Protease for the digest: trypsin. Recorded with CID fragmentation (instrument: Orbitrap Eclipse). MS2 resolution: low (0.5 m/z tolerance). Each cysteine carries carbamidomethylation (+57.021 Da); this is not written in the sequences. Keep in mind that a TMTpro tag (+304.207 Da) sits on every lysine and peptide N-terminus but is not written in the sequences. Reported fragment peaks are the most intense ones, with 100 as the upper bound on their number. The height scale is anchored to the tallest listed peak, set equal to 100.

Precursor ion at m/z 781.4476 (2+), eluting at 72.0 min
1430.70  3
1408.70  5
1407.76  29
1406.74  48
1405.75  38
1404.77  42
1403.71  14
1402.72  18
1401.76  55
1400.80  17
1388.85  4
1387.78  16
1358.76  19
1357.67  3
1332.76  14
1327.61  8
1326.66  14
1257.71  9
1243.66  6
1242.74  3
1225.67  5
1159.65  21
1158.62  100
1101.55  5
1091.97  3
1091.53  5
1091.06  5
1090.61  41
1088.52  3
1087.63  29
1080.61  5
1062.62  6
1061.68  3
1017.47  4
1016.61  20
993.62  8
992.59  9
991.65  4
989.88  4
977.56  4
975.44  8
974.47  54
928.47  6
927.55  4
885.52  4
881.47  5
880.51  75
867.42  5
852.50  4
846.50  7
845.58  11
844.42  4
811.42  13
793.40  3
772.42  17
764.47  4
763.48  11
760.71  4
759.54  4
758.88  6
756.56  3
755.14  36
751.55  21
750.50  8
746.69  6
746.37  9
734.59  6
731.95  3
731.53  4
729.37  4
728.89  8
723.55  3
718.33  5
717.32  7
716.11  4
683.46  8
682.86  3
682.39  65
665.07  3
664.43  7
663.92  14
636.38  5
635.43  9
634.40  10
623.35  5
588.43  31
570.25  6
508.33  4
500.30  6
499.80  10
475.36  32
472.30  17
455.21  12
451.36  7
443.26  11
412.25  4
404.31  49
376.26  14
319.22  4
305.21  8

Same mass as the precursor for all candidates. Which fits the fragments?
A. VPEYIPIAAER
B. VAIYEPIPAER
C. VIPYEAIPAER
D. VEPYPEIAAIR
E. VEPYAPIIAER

Option: B; peptide: VAIYEPIPAER. Matched fragment ions of the b and y series: 5 for A, 14 for B, 6 for C, 4 for D and 4 for E.

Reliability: 99%
Fragment annotation: 1158.62 (y10) | 880.51 (b5) | 682.39 (y6) | 974.47 (y8) | 404.31 (b1) | 1090.61 (b7) | 475.36 (b2) | 588.43 (b3) | 1087.63 (y9) | 751.55 (b4) | 1159.65 (y10 13C) | 472.30 (y4) | 772.42 (prec-H2O(2+)) | 1387.78 (b10) | 376.26 (a1) | 811.42 (y7) | 455.21 (y4-NH3) | 975.44 (y8 13C) | 664.43 (y6-H2O) | 1062.62 (a7) | 881.47 (b5 13C) | 852.50 (a5) | 1388.85 (b10 13C) | 977.56 (b6) | 1088.52 (y9 13C) | 723.55 (a4) | 793.40 (y7-H2O)